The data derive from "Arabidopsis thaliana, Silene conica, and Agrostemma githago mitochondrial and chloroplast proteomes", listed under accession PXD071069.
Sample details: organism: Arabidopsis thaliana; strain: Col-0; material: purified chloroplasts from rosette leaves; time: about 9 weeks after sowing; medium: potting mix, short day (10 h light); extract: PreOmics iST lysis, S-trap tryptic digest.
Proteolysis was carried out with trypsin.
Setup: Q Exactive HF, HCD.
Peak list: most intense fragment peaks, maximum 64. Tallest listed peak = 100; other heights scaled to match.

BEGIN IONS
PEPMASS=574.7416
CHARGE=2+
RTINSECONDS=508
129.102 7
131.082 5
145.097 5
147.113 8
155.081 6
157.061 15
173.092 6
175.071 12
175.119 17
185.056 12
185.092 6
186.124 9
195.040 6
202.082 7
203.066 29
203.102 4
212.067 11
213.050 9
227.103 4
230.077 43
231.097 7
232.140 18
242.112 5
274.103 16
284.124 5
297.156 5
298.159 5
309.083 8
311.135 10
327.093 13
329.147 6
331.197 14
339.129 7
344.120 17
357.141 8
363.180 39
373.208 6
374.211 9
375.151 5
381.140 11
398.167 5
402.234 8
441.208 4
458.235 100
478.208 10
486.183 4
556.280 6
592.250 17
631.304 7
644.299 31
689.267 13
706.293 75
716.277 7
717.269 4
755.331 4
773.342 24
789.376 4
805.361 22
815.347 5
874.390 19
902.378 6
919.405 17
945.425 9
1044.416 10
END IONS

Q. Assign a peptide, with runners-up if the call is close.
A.
* DNNVNNDGMR	very strong

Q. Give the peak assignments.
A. y6 (706.293) | b2 (230.077) | y3 (363.180) | y7 (805.361) | y5 (592.250) | y8 (919.405) | b3 (344.120) | y1 (175.119) | b3-NH3 (327.093) | y6-NH3 (689.267) | b2-H2O (212.067) | y4 (478.208) | b2-NH3 (213.050) | a2 (202.082) | y8-NH3 (902.378)

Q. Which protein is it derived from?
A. Probable fructokinase-6, chloroplastic (At1g66430, Q9C524, Arabidopsis thaliana), residues 134 to 143 (not unique: other genes encoding it, 4).

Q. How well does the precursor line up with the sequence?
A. The m/z calculates to 574.7411, so the error is +0.9 ppm.